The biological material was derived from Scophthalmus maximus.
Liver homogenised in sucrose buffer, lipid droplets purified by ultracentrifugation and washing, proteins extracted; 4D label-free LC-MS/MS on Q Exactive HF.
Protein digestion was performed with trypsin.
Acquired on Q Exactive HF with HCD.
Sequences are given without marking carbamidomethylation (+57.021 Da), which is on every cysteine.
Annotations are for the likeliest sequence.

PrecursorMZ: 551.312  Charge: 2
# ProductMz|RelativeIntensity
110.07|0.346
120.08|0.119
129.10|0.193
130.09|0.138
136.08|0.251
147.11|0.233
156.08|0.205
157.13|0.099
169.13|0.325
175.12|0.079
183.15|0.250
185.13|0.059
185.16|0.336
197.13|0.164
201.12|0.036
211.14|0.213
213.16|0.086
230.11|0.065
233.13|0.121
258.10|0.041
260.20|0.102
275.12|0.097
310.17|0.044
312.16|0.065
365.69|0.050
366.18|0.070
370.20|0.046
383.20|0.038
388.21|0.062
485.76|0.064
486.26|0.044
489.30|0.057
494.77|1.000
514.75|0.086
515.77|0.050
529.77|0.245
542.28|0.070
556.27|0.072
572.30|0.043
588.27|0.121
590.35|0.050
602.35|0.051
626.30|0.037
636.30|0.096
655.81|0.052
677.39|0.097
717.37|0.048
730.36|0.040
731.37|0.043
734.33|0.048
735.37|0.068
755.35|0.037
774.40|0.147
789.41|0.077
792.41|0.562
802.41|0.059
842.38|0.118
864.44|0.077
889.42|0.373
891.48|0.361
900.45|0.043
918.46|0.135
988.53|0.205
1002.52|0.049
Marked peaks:
ion	m/z
y1	147.11
y2	260.20
y5	489.30
y6	590.35
y7	677.39
y8	792.41
y9	891.48
y10	988.53
y10++	494.77
b2	211.14
y1-H2O	129.10
y1-NH3	130.09
y8-H2O	774.40
y10-H2O++	485.76
y10-NH3++	486.26
a2	183.15
int. PV-CO	169.13
int. PV	197.13
int. TGA	230.11
int. PVD	312.16
ID: IPVDSTGATLK (prob. 0.99)
Mods: none
Molecular formula: C48H84N12O17
Theoretical neutral mass: 1100.6077 Da
Precursor neutral mass: 1100.609 Da
Residues the ladder does not order: G7-T9